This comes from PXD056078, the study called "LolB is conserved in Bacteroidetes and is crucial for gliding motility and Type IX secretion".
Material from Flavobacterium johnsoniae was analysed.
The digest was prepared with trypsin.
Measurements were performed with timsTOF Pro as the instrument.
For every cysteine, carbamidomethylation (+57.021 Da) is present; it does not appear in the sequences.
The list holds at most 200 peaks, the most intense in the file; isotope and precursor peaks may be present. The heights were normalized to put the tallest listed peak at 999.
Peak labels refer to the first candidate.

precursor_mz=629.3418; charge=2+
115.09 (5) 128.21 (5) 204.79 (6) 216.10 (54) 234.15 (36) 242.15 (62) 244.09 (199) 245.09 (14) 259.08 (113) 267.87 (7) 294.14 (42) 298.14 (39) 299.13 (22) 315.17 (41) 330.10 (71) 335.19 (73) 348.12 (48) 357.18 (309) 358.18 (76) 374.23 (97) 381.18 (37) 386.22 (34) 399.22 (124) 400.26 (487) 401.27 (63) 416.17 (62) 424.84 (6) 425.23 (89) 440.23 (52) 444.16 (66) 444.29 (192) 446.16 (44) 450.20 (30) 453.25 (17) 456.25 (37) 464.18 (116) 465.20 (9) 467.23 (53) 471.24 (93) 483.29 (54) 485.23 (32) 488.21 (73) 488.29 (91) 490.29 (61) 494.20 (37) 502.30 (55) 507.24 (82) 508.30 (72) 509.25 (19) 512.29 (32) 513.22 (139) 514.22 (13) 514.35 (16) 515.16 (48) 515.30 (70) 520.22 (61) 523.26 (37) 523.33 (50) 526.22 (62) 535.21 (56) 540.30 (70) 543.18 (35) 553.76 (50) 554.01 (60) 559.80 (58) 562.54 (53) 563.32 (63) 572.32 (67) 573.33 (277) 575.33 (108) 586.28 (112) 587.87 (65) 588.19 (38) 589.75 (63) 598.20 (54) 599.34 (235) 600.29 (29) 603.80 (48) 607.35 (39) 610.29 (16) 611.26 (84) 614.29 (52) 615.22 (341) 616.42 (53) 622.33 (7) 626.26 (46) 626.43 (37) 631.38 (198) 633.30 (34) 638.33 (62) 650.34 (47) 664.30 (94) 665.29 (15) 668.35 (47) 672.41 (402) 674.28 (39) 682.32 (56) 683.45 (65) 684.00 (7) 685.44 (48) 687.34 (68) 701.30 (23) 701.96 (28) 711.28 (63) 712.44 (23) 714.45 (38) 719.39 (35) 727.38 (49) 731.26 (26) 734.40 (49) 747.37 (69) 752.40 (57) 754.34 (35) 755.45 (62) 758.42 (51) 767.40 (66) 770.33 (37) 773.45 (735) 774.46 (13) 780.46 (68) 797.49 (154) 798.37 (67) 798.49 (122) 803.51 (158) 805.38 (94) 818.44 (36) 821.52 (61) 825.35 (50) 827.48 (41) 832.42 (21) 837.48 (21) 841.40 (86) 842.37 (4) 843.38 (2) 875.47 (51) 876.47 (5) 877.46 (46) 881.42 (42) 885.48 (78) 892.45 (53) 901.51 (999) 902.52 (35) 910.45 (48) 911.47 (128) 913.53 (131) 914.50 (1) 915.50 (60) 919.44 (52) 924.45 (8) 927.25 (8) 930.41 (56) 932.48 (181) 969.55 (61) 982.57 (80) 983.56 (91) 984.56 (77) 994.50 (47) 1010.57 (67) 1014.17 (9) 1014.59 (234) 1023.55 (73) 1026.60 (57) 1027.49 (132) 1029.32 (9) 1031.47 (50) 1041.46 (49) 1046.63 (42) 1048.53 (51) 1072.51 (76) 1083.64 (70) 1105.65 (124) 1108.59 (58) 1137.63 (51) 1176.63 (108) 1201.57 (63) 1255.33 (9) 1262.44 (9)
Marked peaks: [(216.10, "a2"), (244.09, "b2"), (245.09, "b2 M+1"), (357.18, "b3"), (358.18, "b3 M+1"), (444.29, "y4"), (467.23, "b4-H2O"), (485.23, "b4"), (563.32, "y10-H2O++"), (572.32, "y10++"), (573.33, "y5"), (586.28, "b5"), (672.41, "y6"), (755.45, "y7-H2O"), (773.45, "y7"), (774.46, "y7 M+1"), (901.51, "y8"), (910.45, "b8-NH3"), (1014.59, "y9")]
Possible sequences:
1) NELQTVEIVGR	99%
Modified residues: none
Mass error: -2.7 ppm
Matched intensity: 29%
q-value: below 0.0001
Taxon: Flavobacterium johnsoniae
Residues whose order the peaks leave open: I8-R11